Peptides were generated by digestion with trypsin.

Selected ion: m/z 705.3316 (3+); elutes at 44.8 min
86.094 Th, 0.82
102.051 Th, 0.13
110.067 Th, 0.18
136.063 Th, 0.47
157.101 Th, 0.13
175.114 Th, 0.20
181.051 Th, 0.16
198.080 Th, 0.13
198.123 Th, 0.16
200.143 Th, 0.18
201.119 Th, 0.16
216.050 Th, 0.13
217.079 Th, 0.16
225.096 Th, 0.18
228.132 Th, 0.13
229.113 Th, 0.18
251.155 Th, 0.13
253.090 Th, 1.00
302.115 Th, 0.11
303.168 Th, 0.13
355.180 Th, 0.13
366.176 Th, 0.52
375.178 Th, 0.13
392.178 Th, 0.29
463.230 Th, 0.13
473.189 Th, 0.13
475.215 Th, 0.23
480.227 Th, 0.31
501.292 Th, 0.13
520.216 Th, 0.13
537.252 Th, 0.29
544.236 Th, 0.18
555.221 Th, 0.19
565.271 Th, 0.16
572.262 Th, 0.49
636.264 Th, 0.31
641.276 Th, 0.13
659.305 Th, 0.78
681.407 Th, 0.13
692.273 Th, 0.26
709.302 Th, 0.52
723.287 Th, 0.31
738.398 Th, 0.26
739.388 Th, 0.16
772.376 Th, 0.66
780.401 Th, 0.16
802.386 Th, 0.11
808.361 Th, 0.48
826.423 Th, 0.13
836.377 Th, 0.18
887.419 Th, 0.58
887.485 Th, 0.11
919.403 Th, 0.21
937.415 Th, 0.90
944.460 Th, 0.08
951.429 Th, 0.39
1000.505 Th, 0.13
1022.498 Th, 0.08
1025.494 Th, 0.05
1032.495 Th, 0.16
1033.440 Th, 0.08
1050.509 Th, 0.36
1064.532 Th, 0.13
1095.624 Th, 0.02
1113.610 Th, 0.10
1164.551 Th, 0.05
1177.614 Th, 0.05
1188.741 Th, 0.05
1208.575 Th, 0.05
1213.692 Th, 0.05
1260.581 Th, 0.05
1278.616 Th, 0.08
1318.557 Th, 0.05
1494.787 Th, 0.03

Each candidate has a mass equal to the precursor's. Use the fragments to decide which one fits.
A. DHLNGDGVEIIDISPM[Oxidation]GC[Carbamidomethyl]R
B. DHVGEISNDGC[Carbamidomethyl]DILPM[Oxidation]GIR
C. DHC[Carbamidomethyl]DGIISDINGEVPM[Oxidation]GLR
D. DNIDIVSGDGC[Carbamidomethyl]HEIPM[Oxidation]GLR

Answer: A (DHLNGDGVEIIDISPM[Oxidation]GC[Carbamidomethyl]R).

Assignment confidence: high
Explained peaks: immonium L/I at 86.094 | int GV at 157.101 | y1 at 175.114 | a2 at 225.096 | int HL at 251.155 | b2 at 253.090 | b3 at 366.176 | y3 at 392.178 | y4-CH4SO at 475.215 | b4 at 480.227 | b5-NH3 at 520.216 | b5 at 537.252 | y5-CH4SO at 572.262 | y5 at 636.264 | y6-CH4SO at 659.305 | b7-NH3 at 692.273 | b7 at 709.302 | y6 at 723.287 | y14-H2O²⁺ at 780.401 | b8 at 808.361 | y7 at 836.377 | y8-CH4SO at 887.419 | b9-H2O at 919.403 | b9 at 937.415 | y8 at 951.429 | y9-CH4SO at 1000.505 | a10 at 1022.498 | b10-H2O at 1032.495 | b10-NH3 at 1033.440 | b10 at 1050.509 | y9 at 1064.532 | y10 at 1177.614 | b12-H2O at 1260.581 | b12 at 1278.616